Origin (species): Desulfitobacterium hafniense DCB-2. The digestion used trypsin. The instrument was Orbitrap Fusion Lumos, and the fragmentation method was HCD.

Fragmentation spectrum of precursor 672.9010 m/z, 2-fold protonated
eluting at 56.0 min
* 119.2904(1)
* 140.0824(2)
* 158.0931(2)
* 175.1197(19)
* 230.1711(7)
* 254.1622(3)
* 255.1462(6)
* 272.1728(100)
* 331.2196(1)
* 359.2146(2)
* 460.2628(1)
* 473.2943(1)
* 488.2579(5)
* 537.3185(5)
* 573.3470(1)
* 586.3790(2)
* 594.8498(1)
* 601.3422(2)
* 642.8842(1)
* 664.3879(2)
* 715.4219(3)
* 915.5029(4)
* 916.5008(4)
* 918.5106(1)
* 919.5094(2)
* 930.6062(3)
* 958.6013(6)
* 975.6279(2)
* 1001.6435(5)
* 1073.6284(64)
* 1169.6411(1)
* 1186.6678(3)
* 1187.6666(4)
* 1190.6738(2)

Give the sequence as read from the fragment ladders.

Charge 2+ and m/z 672.9010 put the neutral mass of the precursor at 1343.787 Da.

b-ion series, N-terminus onward, starting at 1.007 (a proton):
b1 359.2146: +358.2073 = E with the terminal +229.16
b2 488.2579: +129.0433 = E
b3 601.3422: +113.0843 = L/I
b4 958.6013: +357.2591 = K(+229.16)
b5 1073.6284: +115.0271 = D
Step from the final b ion to the whole peptide (MH+ - H2O): 253.16 = a gap, perhaps P + R

From these steps alone: [TMT6plex]-EELK[TMT6plex]D[253.16 Da]. Each L may be isoleucine.

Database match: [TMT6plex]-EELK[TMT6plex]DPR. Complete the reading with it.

253.16 = PR (calculated 253.154)
Its calculated mass is 1343.781 Da, and the precursor gives 1343.787.

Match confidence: confident
Peak annotations: y1-17 158.0931; y1 175.1197; intact tag 230.1711; y2-18 254.1622; y2-17 255.1462; y2 272.1728; a1 331.2196; b1 359.2146; a2 460.2628; int K[TMT6plex]D 473.2943; b2 488.2579; b5^2 537.3185; a3 573.3470; int LK[TMT6plex]D 586.3790; b3 601.3422; prec-17^2 664.3879; int ELK[TMT6plex]D 715.4219; a4 930.6062; b4 958.6013; b5 1073.6284